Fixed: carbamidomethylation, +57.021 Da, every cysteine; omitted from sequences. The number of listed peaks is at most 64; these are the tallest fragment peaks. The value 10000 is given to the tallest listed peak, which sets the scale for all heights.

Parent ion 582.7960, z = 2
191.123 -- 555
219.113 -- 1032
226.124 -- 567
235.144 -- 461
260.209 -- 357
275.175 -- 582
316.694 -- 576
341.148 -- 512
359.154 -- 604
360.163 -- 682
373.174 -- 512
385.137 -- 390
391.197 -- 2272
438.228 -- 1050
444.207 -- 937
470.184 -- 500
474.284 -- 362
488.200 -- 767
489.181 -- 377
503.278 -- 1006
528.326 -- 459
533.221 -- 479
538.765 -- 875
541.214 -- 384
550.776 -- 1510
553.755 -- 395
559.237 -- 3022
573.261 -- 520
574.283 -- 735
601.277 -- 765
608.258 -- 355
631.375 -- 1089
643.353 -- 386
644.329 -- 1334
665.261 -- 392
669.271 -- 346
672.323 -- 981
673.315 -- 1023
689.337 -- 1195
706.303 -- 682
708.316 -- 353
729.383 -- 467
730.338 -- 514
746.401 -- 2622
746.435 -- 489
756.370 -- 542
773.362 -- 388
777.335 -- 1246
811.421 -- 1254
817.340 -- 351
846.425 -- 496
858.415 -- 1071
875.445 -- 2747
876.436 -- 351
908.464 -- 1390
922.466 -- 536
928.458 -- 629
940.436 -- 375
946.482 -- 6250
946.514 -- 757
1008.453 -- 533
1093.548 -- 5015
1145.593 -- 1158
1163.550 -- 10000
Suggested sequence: AFAEDKDIQK 99%
Molecular formula: C51H81N13O18
Theoretical neutral mass: 1163.5823 Da
Mass error: -4.1 ppm
Bond coverage: 8 of 9
Measured neutral mass: 1163.577 Da
Peak identities: 946.482 is y8; 1093.548 is y9; 875.445 is y7; 746.401 is y6; 777.335 is b7; 631.375 is y5; 858.415 is y7-NH3; 438.228 is y7++; 219.113 is b2; 503.278 is y4; 444.207 is int. AEDK; 538.765 is y9-NH3++; 488.200 is int. EDKD; 574.283 is prec-NH3++; 928.458 is y8-H2O; 359.154 is int. DKD; 275.175 is y2; 729.383 is y6-NH3

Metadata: The proteins had been digested by trypsin. The peptides were measured on timsTOF Pro.